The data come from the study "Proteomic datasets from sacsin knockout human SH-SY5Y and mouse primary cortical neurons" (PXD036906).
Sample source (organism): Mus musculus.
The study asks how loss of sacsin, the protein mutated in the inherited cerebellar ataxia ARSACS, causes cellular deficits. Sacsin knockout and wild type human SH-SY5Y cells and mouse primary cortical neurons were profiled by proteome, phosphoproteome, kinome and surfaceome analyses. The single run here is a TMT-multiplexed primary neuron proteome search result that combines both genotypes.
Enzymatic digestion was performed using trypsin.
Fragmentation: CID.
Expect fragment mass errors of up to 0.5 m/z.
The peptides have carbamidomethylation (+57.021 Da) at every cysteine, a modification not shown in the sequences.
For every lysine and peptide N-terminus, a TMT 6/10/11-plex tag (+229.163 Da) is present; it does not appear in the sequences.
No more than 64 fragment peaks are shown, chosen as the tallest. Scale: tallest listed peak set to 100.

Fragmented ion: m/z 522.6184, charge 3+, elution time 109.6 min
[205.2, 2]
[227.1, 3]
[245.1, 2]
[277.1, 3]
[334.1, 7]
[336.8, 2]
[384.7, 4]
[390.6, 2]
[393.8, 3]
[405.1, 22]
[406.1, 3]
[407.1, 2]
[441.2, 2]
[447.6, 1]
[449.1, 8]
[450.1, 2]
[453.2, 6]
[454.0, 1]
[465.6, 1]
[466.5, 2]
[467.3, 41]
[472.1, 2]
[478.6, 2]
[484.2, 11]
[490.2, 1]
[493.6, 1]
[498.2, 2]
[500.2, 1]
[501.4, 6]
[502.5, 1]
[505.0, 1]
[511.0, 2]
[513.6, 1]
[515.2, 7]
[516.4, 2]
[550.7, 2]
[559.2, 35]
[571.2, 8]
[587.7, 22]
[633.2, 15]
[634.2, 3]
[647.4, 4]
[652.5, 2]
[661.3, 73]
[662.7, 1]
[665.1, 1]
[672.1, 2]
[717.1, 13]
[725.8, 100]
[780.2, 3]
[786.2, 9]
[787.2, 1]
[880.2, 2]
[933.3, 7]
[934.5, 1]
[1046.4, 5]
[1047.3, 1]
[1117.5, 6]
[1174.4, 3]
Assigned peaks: [(449.1, "y4"), (633.2, "y6"), (780.2, "y7"), (472.1, "b2"), (571.2, "b3"), (672.1, "b4"), (786.2, "b5"), (933.3, "b6"), (467.3, "b6++"), (1046.4, "b7"), (1117.5, "b8"), (559.2, "b8++"), (1174.4, "b9"), (587.7, "b9++"), (661.3, "b10++"), (725.8, "b11++"), (717.1, "b11-H2O++ or b11-NH3++"), (450.1, "y4 13C"), (634.2, "y6 13C"), (787.2, "b5 13C"), (934.5, "b6 13C"), (1047.3, "b7 13C")]
Assignment: EIVTNFLAGFEP
Confidence: 90%
Mods: only the fixed ones
Matched intensity: 76%
Cleavages seen: 10 of 11
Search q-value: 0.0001
Residues whose order the peaks leave open: E1-I2